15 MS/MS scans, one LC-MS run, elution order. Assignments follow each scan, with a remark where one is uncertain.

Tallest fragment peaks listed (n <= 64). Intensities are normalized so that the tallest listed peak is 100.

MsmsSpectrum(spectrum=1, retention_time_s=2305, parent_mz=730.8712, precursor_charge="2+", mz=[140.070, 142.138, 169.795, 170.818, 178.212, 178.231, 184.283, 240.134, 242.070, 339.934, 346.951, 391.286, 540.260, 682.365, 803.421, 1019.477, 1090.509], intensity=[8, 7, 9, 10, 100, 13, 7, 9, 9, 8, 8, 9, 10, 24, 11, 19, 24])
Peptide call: VSAIASEGK[GG]AEER (confidence 0.60)
Assigned peaks: 1019.477 y8 | 1090.509 y9 | 240.134 b3-H2O

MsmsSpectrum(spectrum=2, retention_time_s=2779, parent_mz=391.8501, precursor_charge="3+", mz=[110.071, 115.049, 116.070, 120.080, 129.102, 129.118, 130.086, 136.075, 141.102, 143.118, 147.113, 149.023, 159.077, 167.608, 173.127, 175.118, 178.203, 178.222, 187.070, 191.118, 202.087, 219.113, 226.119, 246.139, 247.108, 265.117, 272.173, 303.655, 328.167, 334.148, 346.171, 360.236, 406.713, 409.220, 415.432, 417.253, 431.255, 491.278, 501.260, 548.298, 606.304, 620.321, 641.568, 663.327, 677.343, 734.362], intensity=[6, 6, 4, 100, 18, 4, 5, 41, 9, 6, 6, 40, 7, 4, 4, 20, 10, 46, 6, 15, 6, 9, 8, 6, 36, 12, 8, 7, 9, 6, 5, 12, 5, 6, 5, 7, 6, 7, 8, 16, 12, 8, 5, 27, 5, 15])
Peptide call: EYFADMK[GG]R (confidence 0.99)
PTMs: a diglycine remnant of ubiquitin on K7
Protein match: DNA topoisomerase 2-alpha (TOP2A, P11388)
Assigned peaks: 175.118 y1 | 417.253 y2 | 548.298 y3 | 663.327 y4 | 734.362 y5 | 265.117 a2 | 120.080 immonium F | 136.075 immonium Y

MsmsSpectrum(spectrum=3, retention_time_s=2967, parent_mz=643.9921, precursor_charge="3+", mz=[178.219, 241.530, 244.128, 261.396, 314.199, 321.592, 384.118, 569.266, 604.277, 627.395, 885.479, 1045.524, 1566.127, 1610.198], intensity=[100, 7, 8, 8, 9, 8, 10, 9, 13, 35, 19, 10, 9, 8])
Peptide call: TTHYTPLAC[Carbamidomethyl]GSNPLK[GG]R (confidence 0.90)
PTMs: carbamidomethylation on C9 and a diglycine remnant of ubiquitin on K15
Protein match: H/ACA ribonucleoprotein complex subunit DKC1 (DKC1, O60832)
Assigned peaks: 627.395 y4 | 314.199 y4 2+ | 885.479 y7 | 1045.524 y8 | 604.277 b5

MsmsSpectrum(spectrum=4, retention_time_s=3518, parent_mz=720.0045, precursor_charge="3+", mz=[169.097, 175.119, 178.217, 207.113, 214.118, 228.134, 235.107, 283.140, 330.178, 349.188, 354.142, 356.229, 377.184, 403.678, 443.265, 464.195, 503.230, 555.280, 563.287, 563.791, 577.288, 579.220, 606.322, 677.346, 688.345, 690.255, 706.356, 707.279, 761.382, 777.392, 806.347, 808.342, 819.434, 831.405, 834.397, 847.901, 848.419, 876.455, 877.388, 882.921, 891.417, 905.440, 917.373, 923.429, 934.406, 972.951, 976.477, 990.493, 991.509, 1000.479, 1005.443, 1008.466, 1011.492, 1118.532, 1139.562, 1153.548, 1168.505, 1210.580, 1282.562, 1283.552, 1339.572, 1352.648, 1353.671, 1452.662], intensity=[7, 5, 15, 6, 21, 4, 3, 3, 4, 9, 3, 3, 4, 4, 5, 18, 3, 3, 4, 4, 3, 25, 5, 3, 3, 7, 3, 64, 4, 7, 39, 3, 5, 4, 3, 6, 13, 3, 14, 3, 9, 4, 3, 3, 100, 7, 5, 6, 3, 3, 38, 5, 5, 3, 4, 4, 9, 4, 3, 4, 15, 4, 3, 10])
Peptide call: AAAYSK[GG]LGNYAGAVQDC[Carbamidomethyl]ER (confidence 0.99)
PTMs: a diglycine remnant of ubiquitin on K6 and carbamidomethylation on C17
Protein match: Small glutamine-rich tetratricopeptide repeat-containing protein alpha (SGTA, O43765)
Assigned peaks: 175.119 y1 | 464.195 y3 | 579.220 y4 | 707.279 y5 | 354.142 y5 2+ | 806.347 y6 | 403.678 y6 2+ | 877.388 y7 | 934.406 y8 | 1005.443 y9 | 503.230 y9 2+ | 1168.505 y10 | 1282.562 y11 | 1339.572 y12 | 1452.662 y13 | 891.417 y15 2+ | 972.951 y16 2+ | 1008.466 y17 2+ | 214.118 b3 | 377.184 b4 | 706.356 b6 | 819.434 b7 | 876.455 b8 | 990.493 b9 | 1153.548 b10 | 577.288 b10 2+ | 1352.648 b13 | 847.901 b16 2+ | 690.255 y5-NH3 | 917.373 y8-NH3 | 688.345 b6-H2O | 349.188 a4 | 207.113 internal-AY-CO | 228.134 internal-VQ | 235.107 internal-AY | 330.178 internal-SK[GG] | 356.229 internal-K[GG]L | 443.265 internal-SK[GG]L | 606.322 internal-YSK[GG]L

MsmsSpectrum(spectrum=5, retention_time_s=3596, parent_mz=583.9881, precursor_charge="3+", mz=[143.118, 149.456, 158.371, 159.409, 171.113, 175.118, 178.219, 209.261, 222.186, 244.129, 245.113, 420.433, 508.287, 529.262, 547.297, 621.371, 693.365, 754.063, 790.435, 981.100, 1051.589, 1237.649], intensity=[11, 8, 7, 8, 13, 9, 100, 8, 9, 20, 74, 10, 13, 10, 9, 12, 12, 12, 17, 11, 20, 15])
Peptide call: VAAGTLDASTK[GG]IYAVR (confidence 0.90)
PTMs: a diglycine remnant of ubiquitin on K11
Protein match: Condensin complex subunit 2 (NCAPH, Q15003)
Assigned peaks: 175.118 y1 | 508.287 y4 | 621.371 y5 | 1051.589 y8 | 1237.649 y10 | 171.113 b2 | 143.118 a2

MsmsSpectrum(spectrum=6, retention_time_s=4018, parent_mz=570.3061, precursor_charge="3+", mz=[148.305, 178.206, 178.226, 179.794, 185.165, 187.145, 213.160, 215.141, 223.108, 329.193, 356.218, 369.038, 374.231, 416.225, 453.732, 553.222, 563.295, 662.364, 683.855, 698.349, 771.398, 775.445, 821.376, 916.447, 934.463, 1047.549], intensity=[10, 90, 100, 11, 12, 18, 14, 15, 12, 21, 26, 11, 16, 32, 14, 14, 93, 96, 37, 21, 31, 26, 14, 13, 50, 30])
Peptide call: TK[GG]EQLGYIVFSGPR (confidence 0.90)
PTMs: a diglycine remnant of ubiquitin on K2
Protein match: Insulin-degrading enzyme (IDE, P14735)
Assigned peaks: 329.193 y3 | 416.225 y4 | 563.295 y5 | 662.364 y6 | 775.445 y7 | 771.398 b6 | 934.463 b7 | 1047.549 b8 | 916.447 b7-H2O | 185.165 internal-IV-CO | 213.160 internal-IV

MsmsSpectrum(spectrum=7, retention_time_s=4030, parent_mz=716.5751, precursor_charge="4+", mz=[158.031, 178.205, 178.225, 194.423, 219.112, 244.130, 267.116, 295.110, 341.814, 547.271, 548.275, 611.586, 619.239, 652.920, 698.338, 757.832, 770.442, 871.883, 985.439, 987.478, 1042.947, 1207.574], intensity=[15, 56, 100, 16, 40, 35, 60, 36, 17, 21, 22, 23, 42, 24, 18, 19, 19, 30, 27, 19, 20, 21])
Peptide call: YMIMK[GG]NPEVEFC[Carbamidomethyl]GYTTTHPSESK (confidence 0.90)
PTMs: a diglycine remnant of ubiquitin on K5 and carbamidomethylation on C12
Protein match: DNA-directed RNA polymerases I and III subunit RPAC2 (POLR1D, P0DPB6)
Assigned peaks: 547.271 y5 | 987.478 y9 | 1207.574 y11 | 757.832 y13 2+ | 871.883 y15 2+ | 295.110 b2 | 267.116 a2

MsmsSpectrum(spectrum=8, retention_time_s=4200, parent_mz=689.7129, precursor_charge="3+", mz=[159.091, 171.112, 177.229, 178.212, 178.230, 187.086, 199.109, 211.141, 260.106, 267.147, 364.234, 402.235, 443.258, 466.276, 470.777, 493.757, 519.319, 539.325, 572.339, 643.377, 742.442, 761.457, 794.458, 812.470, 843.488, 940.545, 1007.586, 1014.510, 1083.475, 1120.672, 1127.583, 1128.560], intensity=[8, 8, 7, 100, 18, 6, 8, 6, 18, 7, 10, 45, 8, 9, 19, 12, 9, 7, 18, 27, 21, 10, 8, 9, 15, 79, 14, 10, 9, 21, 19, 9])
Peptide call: WEQQSK[GG]LLPTVAGIPASK (confidence 0.90)
PTMs: a diglycine remnant of ubiquitin on K6
Protein match: Lethal(3)malignant brain tumor-like protein 3 (L3MBTL3, Q96JM7)
Assigned peaks: 402.235 y4 | 572.339 y6 | 643.377 y7 | 742.442 y8 | 843.488 y9 | 940.545 y10 | 470.777 y10 2+ | 812.470 y15 2+ | 1014.510 b7 | 1127.583 b8 | 171.112 internal-VA | 199.109 internal-PT | 443.258 internal-SK[GG]L | 159.091 immonium W

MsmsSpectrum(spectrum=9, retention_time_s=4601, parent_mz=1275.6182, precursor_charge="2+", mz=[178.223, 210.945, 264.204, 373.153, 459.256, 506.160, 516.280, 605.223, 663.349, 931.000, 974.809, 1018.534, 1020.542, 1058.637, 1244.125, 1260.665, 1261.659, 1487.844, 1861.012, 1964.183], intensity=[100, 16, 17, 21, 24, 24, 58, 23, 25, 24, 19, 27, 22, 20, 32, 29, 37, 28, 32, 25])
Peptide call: C[Carbamidomethyl]SEEVSPM[Oxidation]QLIK[GG]QNIFGPSQK (confidence 0.90)
PTMs: carbamidomethylation on C1, oxidation on M8 and a diglycine remnant of ubiquitin on K12
Protein match: E3 ubiquitin-protein ligase RNF213 (RNF213, Q63HN8)
Assigned peaks: 459.256 y4 | 516.280 y5 | 663.349 y6 | 1018.534 y9 | 1260.665 y10 | 506.160 b4 | 605.223 b5 | 373.153 internal-PM[Oxidation]Q | 1261.659 y10 13C

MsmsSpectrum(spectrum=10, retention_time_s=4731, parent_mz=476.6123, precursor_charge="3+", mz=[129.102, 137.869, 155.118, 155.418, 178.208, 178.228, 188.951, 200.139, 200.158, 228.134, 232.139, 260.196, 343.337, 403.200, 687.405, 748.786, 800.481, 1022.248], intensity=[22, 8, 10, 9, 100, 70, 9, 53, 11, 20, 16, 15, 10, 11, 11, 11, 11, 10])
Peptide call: NIASK[GG]IANELKL (confidence 0.90)
PTMs: a diglycine remnant of ubiquitin on K5
Assigned peaks: 260.196 y2 | 687.405 y6 | 800.481 y7 | 228.134 b2 | 200.139 a2

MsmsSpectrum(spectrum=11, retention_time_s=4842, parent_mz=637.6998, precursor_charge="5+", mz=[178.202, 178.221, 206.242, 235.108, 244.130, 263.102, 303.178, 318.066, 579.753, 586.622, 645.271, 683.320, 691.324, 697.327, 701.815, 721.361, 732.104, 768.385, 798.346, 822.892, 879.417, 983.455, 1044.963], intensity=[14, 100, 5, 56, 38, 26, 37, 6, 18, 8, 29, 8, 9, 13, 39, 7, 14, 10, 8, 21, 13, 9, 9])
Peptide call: DFVNKYTDLDSELK[GG]IMC[Carbamidomethyl]TVDHQDQR (confidence 0.90)
PTMs: a diglycine remnant of ubiquitin on K14 and carbamidomethylation on C17
Protein match: E3 ubiquitin-protein ligase RNF213 (RNF213, Q63HN8)
Assigned peaks: 303.178 y2 | 683.320 y5 | 798.346 y6 | 579.753 y9 2+ | 645.271 y10 2+ | 701.815 y11 2+ | 822.892 y12 2+ | 879.417 y13 2+ | 586.622 y13 3+ | 1044.963 y16 2+ | 263.102 b2 | 983.455 b8 | 235.108 a2

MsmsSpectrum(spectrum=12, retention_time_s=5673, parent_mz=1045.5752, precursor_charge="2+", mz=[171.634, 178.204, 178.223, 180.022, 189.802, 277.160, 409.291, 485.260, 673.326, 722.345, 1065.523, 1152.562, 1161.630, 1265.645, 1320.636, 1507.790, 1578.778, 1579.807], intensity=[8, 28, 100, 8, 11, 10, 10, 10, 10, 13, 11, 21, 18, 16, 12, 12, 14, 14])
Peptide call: VVSIIAELLSTK[GG]TDMVEK (confidence 0.90)
PTMs: a diglycine remnant of ubiquitin on K12
Protein match: Unconventional myosin-Id (MYO1D, O94832)
Assigned peaks: 722.345 y6 | 1065.523 y8 | 1152.562 y9 | 1265.645 y10 | 1507.790 y12 | 1578.778 y13

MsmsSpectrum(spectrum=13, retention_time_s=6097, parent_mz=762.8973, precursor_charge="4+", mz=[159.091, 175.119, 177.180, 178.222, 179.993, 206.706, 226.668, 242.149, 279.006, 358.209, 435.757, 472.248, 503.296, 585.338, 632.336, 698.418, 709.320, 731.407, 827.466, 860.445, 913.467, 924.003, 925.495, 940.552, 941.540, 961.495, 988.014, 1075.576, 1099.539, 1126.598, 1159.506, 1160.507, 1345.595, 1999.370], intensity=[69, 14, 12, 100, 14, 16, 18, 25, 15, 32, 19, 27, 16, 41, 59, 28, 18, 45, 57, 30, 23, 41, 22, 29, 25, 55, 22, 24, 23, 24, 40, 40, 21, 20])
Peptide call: LKENADLEWTAVK[GG]QSFLTEVEQLSR (confidence 0.90)
PTMs: a diglycine remnant of ubiquitin on K13
Protein match: Interleukin-1 receptor-associated kinase 1 (IRAK1, P51617)
Assigned peaks: 175.119 y1 | 503.296 y4 | 632.336 y5 | 731.407 y6 | 860.445 y7 | 961.495 y8 | 913.467 b8 | 1099.539 b9 | 988.014 b16 2+ | 358.209 y3-NH3 | 472.248 y8-H2O 2+ | 159.091 immonium W

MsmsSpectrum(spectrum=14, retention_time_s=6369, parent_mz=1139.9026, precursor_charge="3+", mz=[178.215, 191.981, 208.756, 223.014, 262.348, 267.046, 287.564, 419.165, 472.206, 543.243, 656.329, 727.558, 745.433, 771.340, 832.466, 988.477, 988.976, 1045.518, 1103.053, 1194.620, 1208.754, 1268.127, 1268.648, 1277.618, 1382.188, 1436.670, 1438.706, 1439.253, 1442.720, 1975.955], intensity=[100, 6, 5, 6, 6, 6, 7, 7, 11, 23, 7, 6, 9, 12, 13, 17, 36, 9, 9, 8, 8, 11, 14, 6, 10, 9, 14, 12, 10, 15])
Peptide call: DDIQALDIFLANLPEAK[GG]C[Carbamidomethyl]SEEVSPM[Oxidation]QLIK (confidence 0.90)
PTMs: a diglycine remnant of ubiquitin on K17, carbamidomethylation on C18 and oxidation on M25
Protein match: E3 ubiquitin-protein ligase RNF213 (RNF213, Q63HN8)
Assigned peaks: 745.433 y6 | 832.466 y7 | 1436.670 y12 | 1975.955 y16 | 988.477 y16 2+ | 472.206 b4 | 543.243 b5 | 656.329 b6 | 988.976 y16 2+ 13C

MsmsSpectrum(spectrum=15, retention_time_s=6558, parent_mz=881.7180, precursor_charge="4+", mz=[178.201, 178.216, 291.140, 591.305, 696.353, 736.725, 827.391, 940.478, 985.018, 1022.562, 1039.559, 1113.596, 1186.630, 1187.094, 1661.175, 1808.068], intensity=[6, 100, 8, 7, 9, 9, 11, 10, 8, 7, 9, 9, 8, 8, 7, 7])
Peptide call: SK[GG]PIIAEPEIHGAQPLDGVTGFLVLMSEGLYK (confidence 0.60)
Assigned peaks: 696.353 y6 | 827.391 y7 | 940.478 y8 | 1039.559 y9 | 1186.630 b22 2+ | 591.305 y5-H2O

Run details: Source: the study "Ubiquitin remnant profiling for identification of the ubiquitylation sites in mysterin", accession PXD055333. Species: Homo sapiens. Sample conditions: strain: HEK293T; material: cells; genotype: mysterin wild type overexpression; extract: K-ε-GG ubiquitin remnant peptide enrichment. The protease here was trypsin. The peptide ions were fragmented by HCD; the mass spectrometer was Orbitrap Fusion Lumos.